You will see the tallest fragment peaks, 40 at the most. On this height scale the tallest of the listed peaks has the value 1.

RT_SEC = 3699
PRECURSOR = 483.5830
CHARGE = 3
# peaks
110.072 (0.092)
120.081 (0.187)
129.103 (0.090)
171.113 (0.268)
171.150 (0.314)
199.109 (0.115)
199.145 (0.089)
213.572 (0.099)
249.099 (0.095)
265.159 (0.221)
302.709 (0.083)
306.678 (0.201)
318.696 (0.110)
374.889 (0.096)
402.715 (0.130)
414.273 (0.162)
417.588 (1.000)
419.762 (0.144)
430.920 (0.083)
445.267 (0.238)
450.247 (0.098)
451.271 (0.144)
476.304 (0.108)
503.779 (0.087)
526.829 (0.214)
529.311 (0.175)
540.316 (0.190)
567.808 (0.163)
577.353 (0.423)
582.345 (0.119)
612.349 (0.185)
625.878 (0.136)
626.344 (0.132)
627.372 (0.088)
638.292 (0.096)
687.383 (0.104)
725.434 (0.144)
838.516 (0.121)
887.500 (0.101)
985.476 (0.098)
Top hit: VVQHSLFGS(ph)PVAK
Probability correct: 99%
Mods: phosphorylation on S9
Share of listed intensity explained: 25%
Cleavages seen: 4 of 12
Source protein: Myocardin-related transcription factor B (MRTFB, Q9ULH7)
Position in protein: 855-867
Taxon: Homo sapiens
Termini: one end was not made by the enzyme
Order not shown by the fragments: Q3-H4, S5-F7, G8-S9, P10-K13
Annotation: {"110.072": "imm. H", "120.081": "imm. F", "129.103": "y1-H2O", "171.150": "a2", "199.145": "b2", "414.273": "y4", "540.316": "y6-H3PO4", "626.344": "y12-H3PO4++", "638.292": "y6", "687.383": "y7-H3PO4", "887.500": "y9-H3PO4", "985.476": "y9"}

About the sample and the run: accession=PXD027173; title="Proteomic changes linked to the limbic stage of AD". Taxonomy: Homo sapiens. Sample details: material: brain tissue, perirhinal cortex; clinical group: Alzheimer's disease (Braak stage III-IV); extract: Fe(III)-IMAC phosphopeptide enrichment. Protease used: trypsin. The instrument in this experiment was Q Exactive HF; ions were fragmented by HCD.